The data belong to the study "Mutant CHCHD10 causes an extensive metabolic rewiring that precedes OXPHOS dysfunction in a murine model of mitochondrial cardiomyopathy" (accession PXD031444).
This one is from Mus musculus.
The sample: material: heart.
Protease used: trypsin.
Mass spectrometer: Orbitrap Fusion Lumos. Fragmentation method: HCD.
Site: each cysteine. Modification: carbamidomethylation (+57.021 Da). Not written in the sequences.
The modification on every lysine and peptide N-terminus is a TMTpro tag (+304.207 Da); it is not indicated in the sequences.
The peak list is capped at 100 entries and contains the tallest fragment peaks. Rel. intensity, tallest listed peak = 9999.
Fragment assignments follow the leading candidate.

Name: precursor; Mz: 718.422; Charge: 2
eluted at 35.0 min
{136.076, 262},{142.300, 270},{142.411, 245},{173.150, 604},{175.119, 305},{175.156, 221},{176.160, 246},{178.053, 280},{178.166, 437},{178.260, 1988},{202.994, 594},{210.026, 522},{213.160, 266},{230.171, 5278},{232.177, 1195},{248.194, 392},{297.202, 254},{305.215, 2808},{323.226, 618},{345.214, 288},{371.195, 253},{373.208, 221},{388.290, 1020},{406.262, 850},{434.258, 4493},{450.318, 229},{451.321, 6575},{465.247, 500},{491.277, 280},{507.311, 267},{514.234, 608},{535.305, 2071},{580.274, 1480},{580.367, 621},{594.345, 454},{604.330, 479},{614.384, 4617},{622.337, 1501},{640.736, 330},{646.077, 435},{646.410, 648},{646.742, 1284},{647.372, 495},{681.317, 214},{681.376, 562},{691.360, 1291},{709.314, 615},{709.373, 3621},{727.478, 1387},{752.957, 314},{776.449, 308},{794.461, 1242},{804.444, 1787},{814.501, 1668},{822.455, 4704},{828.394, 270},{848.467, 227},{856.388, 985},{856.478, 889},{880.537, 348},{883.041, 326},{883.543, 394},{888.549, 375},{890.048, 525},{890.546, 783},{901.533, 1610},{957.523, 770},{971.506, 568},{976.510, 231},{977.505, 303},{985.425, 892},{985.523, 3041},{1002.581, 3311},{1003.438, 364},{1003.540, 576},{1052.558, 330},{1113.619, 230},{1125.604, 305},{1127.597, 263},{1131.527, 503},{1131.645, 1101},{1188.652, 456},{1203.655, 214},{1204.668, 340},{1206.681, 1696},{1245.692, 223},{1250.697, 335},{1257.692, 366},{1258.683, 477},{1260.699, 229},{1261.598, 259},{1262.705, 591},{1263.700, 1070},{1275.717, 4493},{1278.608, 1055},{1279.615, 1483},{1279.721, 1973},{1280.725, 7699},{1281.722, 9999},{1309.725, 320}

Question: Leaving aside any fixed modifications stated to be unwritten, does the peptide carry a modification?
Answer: No, none to report.

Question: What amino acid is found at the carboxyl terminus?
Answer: K = lysine.

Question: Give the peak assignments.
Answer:
y1	451.321
y2	614.384
y4	814.501
y5	901.533
y6	1002.581
b1	434.258
b2	535.305
b3	622.337
b4	709.373
b5	822.455
b6	985.523
b3-H2O	604.330
b4-H2O	691.360
b5-H2O	804.444
a1	406.262
a2	507.311
a3	594.345
a4	681.376
a5	794.461
a6	957.523
imm Y	136.076
cleaved tag	305.215

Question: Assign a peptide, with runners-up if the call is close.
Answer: ETSSLYK (prob. 99%)

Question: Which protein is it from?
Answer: Protein NipSnap homolog 2 (Nipsnap2, O55126), residues 64 to 70.

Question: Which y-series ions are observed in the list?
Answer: y1, y2, y4, y5 and y6.

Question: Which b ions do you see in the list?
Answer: b1, b2, b3, b4, b5 and b6.

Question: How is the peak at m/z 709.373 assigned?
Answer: That peak, m/z 709.373, is b4: the first 4 residues (ETSS), charge 1+.